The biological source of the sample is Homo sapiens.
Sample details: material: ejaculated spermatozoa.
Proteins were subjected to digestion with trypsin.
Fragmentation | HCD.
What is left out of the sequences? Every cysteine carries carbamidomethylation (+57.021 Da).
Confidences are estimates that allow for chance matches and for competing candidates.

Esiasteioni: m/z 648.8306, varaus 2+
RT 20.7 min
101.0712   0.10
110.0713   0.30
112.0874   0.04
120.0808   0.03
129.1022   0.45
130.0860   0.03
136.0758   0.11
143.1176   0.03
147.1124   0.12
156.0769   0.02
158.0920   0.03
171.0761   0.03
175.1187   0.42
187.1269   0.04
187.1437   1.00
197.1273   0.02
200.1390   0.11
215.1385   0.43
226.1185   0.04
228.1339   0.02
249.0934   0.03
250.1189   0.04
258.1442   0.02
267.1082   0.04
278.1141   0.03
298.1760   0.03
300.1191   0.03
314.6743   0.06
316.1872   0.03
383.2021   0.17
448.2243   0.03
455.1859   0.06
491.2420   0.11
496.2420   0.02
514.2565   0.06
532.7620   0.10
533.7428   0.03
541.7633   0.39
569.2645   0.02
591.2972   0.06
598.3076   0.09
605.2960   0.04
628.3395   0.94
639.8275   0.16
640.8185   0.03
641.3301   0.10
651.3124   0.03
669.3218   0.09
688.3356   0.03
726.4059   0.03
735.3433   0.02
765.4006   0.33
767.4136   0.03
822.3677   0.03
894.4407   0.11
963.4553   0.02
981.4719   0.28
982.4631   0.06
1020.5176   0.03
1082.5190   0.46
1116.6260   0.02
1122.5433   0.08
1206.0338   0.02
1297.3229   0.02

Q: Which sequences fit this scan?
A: TLTSEHPQLDR
Posterior probability: 99%
Other possibilities: none

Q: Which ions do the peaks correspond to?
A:
imm. Q: 101.07
imm. H: 110.07
imm. R-NH3: 112.09
y(1)-NH3: 158.09
y(1): 175.12
a(2): 187.14
b(2)-H2O: 197.13
b(2): 215.14
int PQ: 226.12
int EH: 267.11
b(3)-H2O: 298.18
y(5)²⁺: 314.67
b(3): 316.19
y(6)²⁺: 383.20
int TSEH: 455.19
y(8)²⁺: 491.24
b(5)-H2O: 514.26
y(9)-H2O²⁺: 532.76
y(9)²⁺: 541.76
y(10)²⁺: 598.31
y(5): 628.34
precursor-H2O²⁺: 639.83
a(6): 641.33
b(6)-H2O: 651.31
b(6): 669.32
y(6): 765.40
b(8): 894.44
y(8)-H2O: 963.46
y(8): 981.47
y(9): 1082.52
b(10): 1122.54

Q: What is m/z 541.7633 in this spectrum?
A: At m/z 541.7633 the ion is y(9)²⁺, which denotes the last 9 residues (TSEHPQLDR), charge 2+.

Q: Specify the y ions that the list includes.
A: y1, y5, y6, y8, y9 and y10.